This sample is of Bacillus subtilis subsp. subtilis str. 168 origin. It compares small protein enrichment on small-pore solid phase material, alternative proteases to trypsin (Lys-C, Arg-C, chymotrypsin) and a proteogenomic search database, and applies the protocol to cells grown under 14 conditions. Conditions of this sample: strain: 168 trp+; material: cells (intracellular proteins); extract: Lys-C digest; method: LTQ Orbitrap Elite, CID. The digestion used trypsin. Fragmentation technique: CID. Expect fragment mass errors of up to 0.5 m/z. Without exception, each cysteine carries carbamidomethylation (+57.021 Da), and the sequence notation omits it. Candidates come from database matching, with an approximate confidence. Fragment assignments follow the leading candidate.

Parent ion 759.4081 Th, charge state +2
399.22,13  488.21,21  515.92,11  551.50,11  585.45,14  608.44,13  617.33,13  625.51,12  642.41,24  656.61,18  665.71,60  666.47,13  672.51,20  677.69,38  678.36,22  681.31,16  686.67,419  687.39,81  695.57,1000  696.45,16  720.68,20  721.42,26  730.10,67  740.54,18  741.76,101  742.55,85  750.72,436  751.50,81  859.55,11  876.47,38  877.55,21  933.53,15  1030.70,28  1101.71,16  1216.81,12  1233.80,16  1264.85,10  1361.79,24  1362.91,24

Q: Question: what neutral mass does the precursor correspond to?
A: Computed: 1516.802 Da. Method: (m/z − 1.00728) × 2.

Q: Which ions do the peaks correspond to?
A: b13++ = 686.67, b7-H2O = 721.42, prec-H2O++ = 750.72, y13 = 1361.79, y13 isotope = 1362.91

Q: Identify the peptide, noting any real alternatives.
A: RPYAPGPHGPGQRK (very high)

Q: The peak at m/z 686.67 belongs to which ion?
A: At m/z 686.67: b13++, corresponding to the first 13 residues (RPYAPGPHGPGQR), charge 2+.

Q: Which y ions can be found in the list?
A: y13.

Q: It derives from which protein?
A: Small ribosomal subunit protein uS4 (rpsD, P21466), residues 29 to 42.

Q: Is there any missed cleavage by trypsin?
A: Missed sites: 1, after R13.